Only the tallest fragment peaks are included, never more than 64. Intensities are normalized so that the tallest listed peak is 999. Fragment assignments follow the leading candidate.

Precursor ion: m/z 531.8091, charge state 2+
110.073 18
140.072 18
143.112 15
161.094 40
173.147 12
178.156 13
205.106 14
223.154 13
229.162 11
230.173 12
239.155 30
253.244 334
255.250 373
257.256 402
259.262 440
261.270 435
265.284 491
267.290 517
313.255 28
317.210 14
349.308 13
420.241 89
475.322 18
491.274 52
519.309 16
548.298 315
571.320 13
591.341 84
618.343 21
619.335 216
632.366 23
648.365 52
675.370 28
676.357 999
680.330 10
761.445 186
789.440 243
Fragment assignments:
ion	m/z
y2 +AA	161.094
b1 +[TMTpro]-D	420.241
b2 +A	491.274
b3 +G	548.298
b4 +A	619.335
b5 +G	676.357
b6 +L	789.440
a4	591.341
a5	648.365
a6	761.445
Putative IDs:
1. [TMTpro]-DAGAGLLAA, 99%
Mods: a TMTpro tag on the N-terminus
Mass error: -0.5 ppm
Bond coverage: 7 of 8

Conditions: The sample comes from Cricetulus griseus. Conditions of this sample: run type: fraction series; strain: CHO-K1 GS; material: cells; extract: tryptic peptides, high pH reversed-phase fraction; fraction: fraction 2. Proteins were subjected to digestion with trypsin. The peptides were measured on timsTOF Pro.